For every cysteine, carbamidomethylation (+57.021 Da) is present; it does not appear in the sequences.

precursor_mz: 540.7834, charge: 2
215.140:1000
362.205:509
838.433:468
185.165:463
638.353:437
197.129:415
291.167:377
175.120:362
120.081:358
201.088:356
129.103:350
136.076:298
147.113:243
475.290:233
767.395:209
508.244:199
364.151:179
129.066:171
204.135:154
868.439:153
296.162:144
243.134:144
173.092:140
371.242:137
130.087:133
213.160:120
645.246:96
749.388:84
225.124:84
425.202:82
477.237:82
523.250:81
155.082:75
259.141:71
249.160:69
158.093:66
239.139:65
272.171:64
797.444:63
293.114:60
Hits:
1. EIAEYIASGK - confident
Chemical formula: C48H77N11O17
Mass error: +2.2 ppm
Matched intensity: 66%
Cleavages seen: 8 of 9
Protein match: IST1 homolog (A0A8R1WKP6)
Protein positions: 39-48
Protein's organism: Bombyx mori
Residues whose order the peaks leave open: E1-I2
Labelled peaks: 215.14 is a2, 362.21 is y4, 838.43 is y8, 638.35 is y6, 291.17 is y3, 201.09 is internal AE, 129.10 is y1-18, 136.08 is Y immonium, 147.11 is y1, 475.29 is y5, 767.40 is y7, 364.15 is internal AEY, 204.14 is y2, 296.16 is b3-18, 243.13 is b2, 173.09 is internal AE-28, 130.09 is y1-17, 749.39 is y7-18, 225.12 is b2-18, 425.20 is b4-18, 477.24 is internal IAEY, 293.11 is internal EY

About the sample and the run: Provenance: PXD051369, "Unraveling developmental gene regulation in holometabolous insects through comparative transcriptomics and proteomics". Sample: Bombyx mori. Sample conditions: material: whole animal; time: pupa, day 3 post-pupation; stage: pupa. Peptides were generated by digestion with trypsin. Mass spectrometer: Orbitrap Exploris 480. Fragmentation method: HCD.